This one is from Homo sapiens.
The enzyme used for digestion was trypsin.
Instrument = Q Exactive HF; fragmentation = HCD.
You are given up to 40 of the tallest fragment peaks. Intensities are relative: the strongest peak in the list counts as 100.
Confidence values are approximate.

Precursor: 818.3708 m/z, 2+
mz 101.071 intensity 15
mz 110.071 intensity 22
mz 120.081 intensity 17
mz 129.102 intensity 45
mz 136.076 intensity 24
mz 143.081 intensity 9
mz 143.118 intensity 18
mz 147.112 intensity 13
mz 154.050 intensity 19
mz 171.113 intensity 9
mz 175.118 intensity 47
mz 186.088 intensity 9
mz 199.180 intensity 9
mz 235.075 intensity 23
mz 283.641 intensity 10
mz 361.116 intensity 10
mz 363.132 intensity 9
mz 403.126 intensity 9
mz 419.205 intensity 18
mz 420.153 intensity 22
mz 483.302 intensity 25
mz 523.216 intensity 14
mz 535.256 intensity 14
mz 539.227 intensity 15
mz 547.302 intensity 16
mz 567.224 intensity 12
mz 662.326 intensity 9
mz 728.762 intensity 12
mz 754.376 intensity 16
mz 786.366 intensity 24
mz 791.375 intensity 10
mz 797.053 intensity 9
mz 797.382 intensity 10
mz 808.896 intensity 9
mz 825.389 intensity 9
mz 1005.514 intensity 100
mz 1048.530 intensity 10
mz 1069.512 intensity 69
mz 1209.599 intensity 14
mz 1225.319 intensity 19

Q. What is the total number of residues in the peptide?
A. 13 residues.

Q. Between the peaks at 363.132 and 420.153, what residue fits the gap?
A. The residue matching the gap of 57.021 is glycine (G), residue mass 57.021.

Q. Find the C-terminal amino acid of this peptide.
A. The residue is arginine (R).

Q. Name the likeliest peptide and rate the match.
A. SM[+15.9949]QGFPFYDKPM[+15.9949]R (confidence 99%)

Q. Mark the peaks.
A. 101.07: immonium Q | 120.08: immonium F | 136.08: immonium Y | 175.12: y1 | 235.08: b2 | 363.13: b3 | 403.13: b4-NH3 | 419.21: y3 | 420.15: b4 | 483.30: y4-CH4SO | 523.22: PFYD internal | 535.26: y8++ | 539.23: a5 | 547.30: y4 | 567.22: b5 | 662.33: y5 | 786.37: prec-CH4SO++ | 825.39: y6 | 1005.51: y8-CH4SO | 1069.51: y8 | 1209.60: y10-CH4SO